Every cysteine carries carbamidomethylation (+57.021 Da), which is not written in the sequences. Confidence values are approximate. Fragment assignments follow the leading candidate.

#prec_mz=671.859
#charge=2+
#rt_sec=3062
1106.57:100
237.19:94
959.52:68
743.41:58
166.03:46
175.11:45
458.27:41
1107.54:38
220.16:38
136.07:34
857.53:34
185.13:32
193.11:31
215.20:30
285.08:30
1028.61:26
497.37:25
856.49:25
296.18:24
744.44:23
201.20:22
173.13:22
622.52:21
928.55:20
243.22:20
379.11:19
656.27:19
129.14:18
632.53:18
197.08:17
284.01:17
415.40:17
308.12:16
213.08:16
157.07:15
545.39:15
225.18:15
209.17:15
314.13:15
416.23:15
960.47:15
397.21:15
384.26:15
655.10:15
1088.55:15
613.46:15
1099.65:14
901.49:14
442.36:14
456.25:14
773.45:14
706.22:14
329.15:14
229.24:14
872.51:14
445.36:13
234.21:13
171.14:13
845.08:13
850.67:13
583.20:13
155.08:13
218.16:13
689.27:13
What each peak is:
1106.57 y9
237.19 b2
959.52 y8
175.11 y1
1107.54 y9 iso1
285.08 y2-H2O
622.52 y10^2
157.07 y1-H2O
545.39 y4
209.17 a2
960.47 y8 iso1
384.26 b3
1088.55 y9-H2O
773.45 y6
872.51 y7
ID: VHFSVVEELQR 0.99
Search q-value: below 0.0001 | Taxon: Mycolicibacterium smegmatis | Stretches of unproven order: V6-E7, E8-Q10

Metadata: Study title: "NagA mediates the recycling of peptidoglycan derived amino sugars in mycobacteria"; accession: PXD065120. The sample under study is from Mycolicibacterium smegmatis. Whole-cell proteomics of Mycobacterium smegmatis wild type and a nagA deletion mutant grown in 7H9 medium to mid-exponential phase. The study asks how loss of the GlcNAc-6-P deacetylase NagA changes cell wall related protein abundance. The peptides come from proteins digested with trypsin. What were the spectra measured on? Orbitrap Fusion. Expect fragment mass errors of up to 0.5 m/z.